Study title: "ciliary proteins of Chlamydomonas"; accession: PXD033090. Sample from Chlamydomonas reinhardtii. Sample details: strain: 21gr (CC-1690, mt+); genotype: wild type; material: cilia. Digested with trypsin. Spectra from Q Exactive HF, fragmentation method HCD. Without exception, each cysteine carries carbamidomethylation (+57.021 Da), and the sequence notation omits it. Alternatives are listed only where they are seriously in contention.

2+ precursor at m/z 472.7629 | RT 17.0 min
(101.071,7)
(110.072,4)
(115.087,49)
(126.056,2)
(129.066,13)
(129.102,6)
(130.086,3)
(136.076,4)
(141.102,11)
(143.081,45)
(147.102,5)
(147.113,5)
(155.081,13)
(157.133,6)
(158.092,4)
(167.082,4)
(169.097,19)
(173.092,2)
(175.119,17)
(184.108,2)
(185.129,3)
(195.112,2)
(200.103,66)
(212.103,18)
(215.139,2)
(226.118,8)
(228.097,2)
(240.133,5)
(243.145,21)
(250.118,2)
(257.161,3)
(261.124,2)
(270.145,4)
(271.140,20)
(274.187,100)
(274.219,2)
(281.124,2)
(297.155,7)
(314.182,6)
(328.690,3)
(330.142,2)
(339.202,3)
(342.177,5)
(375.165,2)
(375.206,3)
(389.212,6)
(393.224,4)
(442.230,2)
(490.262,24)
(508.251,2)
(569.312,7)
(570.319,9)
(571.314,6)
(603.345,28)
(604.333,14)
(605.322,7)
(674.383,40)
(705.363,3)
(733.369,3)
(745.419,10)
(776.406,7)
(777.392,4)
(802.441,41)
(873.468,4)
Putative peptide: AAGAALTDVR, very high
Mods: none
Molecular formula: C39H69N13O14
Theoretical neutral mass: 943.5087 Da
Matched peaks: internal AG-CO at 101.071, a2+ at 115.087, internal AG at 129.066, b2+ at 143.081, internal AL-CO at 157.133, y1-NH3+ at 158.092, y1+ at 175.119, internal AL at 185.129, b3+ at 200.103, internal LT at 215.139, a4+ at 243.145, y2-NH3+ at 257.161, b4+ at 271.140, y2+ at 274.187, a5+ at 314.182, y6-H2O++ at 328.690, b5+ at 342.177, y3+ at 389.212, y4+ at 490.262, y5+ at 603.345, y6+ at 674.383, y7+ at 745.419, y8+ at 802.441
Probable co-eluting peptide: APATPNAFR, charge 2, m/z 472.75; its peaks: b2+ at 169.097, b3+ at 240.133, y3+ at 393.224, y6+ at 705.363, y7+ at 776.406